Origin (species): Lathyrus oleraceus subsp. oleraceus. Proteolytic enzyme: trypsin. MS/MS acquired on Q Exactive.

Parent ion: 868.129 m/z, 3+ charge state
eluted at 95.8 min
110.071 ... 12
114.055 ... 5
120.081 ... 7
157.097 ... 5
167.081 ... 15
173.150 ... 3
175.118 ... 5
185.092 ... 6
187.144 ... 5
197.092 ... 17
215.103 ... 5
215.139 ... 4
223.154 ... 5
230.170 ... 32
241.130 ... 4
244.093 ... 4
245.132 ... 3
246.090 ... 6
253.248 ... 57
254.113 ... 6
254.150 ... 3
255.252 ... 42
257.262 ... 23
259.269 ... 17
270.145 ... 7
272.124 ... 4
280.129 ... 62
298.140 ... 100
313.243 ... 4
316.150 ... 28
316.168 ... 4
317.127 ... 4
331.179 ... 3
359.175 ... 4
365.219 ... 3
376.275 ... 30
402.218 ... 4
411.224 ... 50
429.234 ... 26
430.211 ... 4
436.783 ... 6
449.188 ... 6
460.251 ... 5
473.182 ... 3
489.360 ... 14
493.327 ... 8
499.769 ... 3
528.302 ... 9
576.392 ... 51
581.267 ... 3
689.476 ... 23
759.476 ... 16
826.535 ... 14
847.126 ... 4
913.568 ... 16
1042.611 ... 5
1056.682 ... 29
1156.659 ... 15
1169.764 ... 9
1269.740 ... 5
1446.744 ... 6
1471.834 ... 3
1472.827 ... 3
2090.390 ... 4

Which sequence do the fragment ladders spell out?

Neutral precursor mass: 2601.365 Da, from m/z 868.129 at charge 3+.

y ions read from the C-terminal end; the starting point is water plus a proton (19.018):
y1 376.275: +357.257 = K(+229.16)
y2 489.360: +113.085 = L/I
y3 576.392: +87.032 = S
y4 689.476: +113.084 = L/I
y5 826.535: +137.059 = H
y6 913.568: +87.033 = S
y7 1042.611: +129.043 = E
y8 1156.659: +114.048 = N
y9 1269.740: +113.081 = L/I
Final y -> MH+: 1332.63 = a stretch that the mass alone does not identify

Starting from a proton (1.007), the b series reads from the N-terminus:
b1 114.055: +113.048 = A with the terminal +42.01
b2 215.103: +101.048 = T
b3 316.150: +101.047 = T
b4 429.234: +113.084 = L/I
b5 528.302: +99.068 = V
b? 1446.744: +918.442 = a stretch that the mass alone does not identify

b 528.302 plus y 1269.740 differs from the neutral mass plus two protons by 805.34 = a stretch that the mass alone does not identify

What the steps support is (ac)-ATTLV<gap 805.34>LNESHLSLK(tmt); they leave the rest open. Each L may be isoleucine.

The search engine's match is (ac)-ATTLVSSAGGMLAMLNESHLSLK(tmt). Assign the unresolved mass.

805.34 Da is SSAGGMLAM, whose residues add up to 805.346.
Calculated mass 2601.371 Da; observed 2601.365 Da.

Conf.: firm, 99%
Interpreted peaks:
376.28,y1
489.36,y2
576.39,y3
689.48,y4
826.54,y5
913.57,y6
1042.61,y7
1156.66,y8
1269.74,y9
114.06,b1
215.10,b2
316.15,b3
429.23,b4
528.30,b5
1446.74,b15
197.09,b2-H2O
298.14,b3-H2O
411.22,b4-H2O
187.14,internal-TL-CO
215.14,internal-TL
244.09,internal-NE
245.13,internal-ML
246.09,internal-GGM
316.17,internal-MLA
317.13,internal-AGGM
359.18,internal-MLN
430.21,internal-AMLN
110.07,immonium H
230.17,intact tag